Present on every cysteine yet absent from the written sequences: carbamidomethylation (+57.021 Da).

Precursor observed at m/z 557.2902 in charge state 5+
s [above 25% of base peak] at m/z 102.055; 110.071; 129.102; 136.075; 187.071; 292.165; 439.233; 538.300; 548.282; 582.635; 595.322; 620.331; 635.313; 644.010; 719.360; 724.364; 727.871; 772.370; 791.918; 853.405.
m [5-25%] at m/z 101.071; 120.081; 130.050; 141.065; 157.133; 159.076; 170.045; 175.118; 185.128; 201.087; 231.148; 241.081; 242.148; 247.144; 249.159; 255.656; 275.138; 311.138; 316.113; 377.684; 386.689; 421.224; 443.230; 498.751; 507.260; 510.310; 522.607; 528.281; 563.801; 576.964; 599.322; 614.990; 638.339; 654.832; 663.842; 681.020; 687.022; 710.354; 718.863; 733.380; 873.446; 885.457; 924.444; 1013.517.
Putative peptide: KYFVGEEALYKQEALQLHSPFER - 99%
Cleavages seen: 19 of 22
Source protein: Actin-related protein T2 (ACTRT2, Q8TDY3)
Residues: 55-77
Ions assigned: imm Q (101.071), imm E (102.055), imm H (110.071), imm F (120.081), imm Y (136.075), internal-AL-CO (157.133), internal-GE-CO (159.076), y1+ (175.118), internal-AL (185.128), internal-GE (187.071), internal-EA (201.087), internal-LQ (242.148), internal-FV (247.144), b2-NH3+ (275.138), b2+ (292.165), internal-YF (311.138), internal-GEE (316.113), y6-H2O++ (377.684), y6++ (386.689), b3-H2O+ (421.224), b3+ (439.233), y7++ (443.230), y8-NH3++ (498.751), y8++ (507.260), a4+ (510.310), y13+++ (528.281), b4+ (538.300), y4+ (548.282), y9++ (563.801), y14+++ (582.635), b5+ (595.322), y10++ (599.322), y15+++ (620.331), y5+ (635.313), y16+++ (644.010), y11-H2O++ (654.832), y11++ (663.842), y17+++ (687.022), y12-H2O++ (718.863), y12-NH3++ (719.360), b6+ (724.364), y12++ (727.871), y6+ (772.370), y13++ (791.918), b7+ (853.405), y14++ (873.446), y7+ (885.457), b8+ (924.444), y8+ (1013.517)

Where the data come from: Source organism: Homo sapiens. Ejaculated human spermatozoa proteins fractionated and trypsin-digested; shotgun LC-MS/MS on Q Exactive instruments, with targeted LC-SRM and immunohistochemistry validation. The sample: material: ejaculated spermatozoa. Proteins were digested with trypsin. Tandem mass spectra were obtained by HCD.